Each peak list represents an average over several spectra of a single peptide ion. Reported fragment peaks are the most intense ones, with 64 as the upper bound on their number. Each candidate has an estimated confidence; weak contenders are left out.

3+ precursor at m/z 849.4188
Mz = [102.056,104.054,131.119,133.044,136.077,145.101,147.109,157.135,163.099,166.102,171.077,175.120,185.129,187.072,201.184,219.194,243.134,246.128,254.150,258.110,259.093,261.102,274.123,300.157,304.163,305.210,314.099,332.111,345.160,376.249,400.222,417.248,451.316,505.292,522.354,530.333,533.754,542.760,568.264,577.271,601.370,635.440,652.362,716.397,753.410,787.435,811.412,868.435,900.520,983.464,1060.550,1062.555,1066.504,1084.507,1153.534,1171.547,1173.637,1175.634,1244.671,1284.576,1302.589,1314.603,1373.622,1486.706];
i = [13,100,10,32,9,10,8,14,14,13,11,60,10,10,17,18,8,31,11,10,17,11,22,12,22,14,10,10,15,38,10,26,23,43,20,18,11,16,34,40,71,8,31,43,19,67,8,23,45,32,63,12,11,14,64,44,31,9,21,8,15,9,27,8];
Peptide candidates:
1. [iTRAQ8plex]-AEFTDDTSMALC[Carbamidomethyl]LADALLER, probability 0.99
Modifications: an iTRAQ 8-plex tag on the N-terminus and carbamidomethylation on C12; Molecular formula: C101[13C]7H176N27[15N]O38S2; Explained intensity: 77%; Stretches of unproven order: none
Fragment ions: Imm-M at 104.054 | y5+ at 601.370 | y7+ at 787.435 | b8-H2O+ at 1153.534 | y9+ at 1060.550 | y1+ at 175.120 | y8+ at 900.520 | b8+ at 1171.547 | y6+ at 716.397 | b2+ at 505.292 | b1+ at 376.249 | b6+ at 983.464 | Imm-C(cam) at 133.044 | internal-LC[Carbamidomethyl]-CO at 246.128 | y10+ at 1173.637 | b3+ at 652.362 | b10+ at 1373.622 | y3+ at 417.248 | b5+ at 868.435 | y2+ at 304.163 | internal-LC[Carbamidomethyl] at 274.123 | y11+ at 1244.671 | b4+ at 753.410 | y4+ at 530.333 | internal-ALC[Carbamidomethyl] at 345.160 | b9+ at 1302.589 | b7+ at 1084.507 | internal-AL-CO at 157.135 | tag ion at 305.210 | Imm-E at 102.056 | internal-LAD at 300.157 | b7-H2O+ at 1066.504 | internal-AL at 185.129 | y3-NH3+ at 400.222 | internal-TDD at 332.111 | internal-ADA at 258.110 | internal-TDD-H2O at 314.099 | internal-AD at 187.072 | b9-H2O+ at 1284.576 | b11+ at 1486.706 | internal-LE at 243.134

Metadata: The sample comes from Escherichia coli. The spectra were recorded with HCD fragmentation.